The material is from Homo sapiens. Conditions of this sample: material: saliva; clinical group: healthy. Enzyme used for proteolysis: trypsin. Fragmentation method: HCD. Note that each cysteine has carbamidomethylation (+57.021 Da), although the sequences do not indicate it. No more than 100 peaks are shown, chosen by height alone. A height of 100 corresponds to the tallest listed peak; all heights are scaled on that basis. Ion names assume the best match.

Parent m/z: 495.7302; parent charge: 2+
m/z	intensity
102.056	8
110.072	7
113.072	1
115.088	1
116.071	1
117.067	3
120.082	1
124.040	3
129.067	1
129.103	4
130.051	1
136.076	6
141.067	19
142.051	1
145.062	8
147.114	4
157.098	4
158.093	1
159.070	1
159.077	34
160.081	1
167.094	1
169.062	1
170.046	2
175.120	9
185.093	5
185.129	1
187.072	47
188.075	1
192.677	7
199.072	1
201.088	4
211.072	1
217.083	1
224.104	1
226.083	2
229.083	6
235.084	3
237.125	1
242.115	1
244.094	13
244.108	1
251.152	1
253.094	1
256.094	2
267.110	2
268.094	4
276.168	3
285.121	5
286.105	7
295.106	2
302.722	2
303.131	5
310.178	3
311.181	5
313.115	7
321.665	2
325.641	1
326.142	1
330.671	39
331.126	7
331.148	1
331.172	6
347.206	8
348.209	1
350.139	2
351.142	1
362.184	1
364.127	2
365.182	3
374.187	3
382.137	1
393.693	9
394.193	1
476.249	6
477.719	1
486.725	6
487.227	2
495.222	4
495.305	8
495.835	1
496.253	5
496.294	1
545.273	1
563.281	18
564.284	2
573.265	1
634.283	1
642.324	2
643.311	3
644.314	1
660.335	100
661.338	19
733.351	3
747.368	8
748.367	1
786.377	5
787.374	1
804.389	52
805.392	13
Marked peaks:
* 175.120 = y1
* 276.168 = y2
* 347.206 = y3
* 476.249 = y4
* 563.281 = y5
* 660.335 = y6
* 330.671 = y6++
* 747.368 = y7
* 374.187 = y7++
* 804.389 = y8
* 187.072 = b2
* 244.094 = b3
* 331.126 = b4
* 158.093 = y1-NH3
* 545.273 = y5-H2O
* 642.324 = y6-H2O
* 643.311 = y6-NH3
* 321.665 = y6-H2O++
* 365.182 = y7-H2O++
* 786.377 = y8-H2O
* 393.693 = y8-H2O++
* 169.062 = b2-H2O
* 226.083 = b3-H2O
* 313.115 = b4-H2O
* 159.077 = a2
* 303.131 = a4
* 486.725 = precursor-H2O++
* 117.067 = internal GS-CO
* 145.062 = internal GS
* 157.098 = internal SP-CO
* 185.093 = internal SP
* 199.072 = internal SE-H2O
* 201.088 = internal EA
* 217.083 = internal SE
* 224.104 = internal GSP-H2O
* 242.115 = internal GSP
* 102.056 = imm(E)
* 160.081 = a2 M+1
* 188.075 = b2 M+1
* 331.172 = y6++ M+1
* 348.209 = y3 M+1
* 394.193 = y8-H2O++ M+1
* 487.227 = precursor-H2O++ M+1
* 564.284 = y5 M+1
* 644.314 = y6-NH3 M+1
* 661.338 = y6 M+1
* 748.367 = y7 M+1
* 787.374 = y8-H2O M+1
* 805.392 = y8 M+1
Best hit: GEGSPSEATR
Est. probability: 99%
Elemental formula: C38H63N13O18
Calculated mass: 989.4414 Da
Precursor mass error: +4.5 ppm
From protein: Uncharacterized protein C6orf132 (C6orf132, Q5T0Z8)
Order not shown by the fragments: G1-E2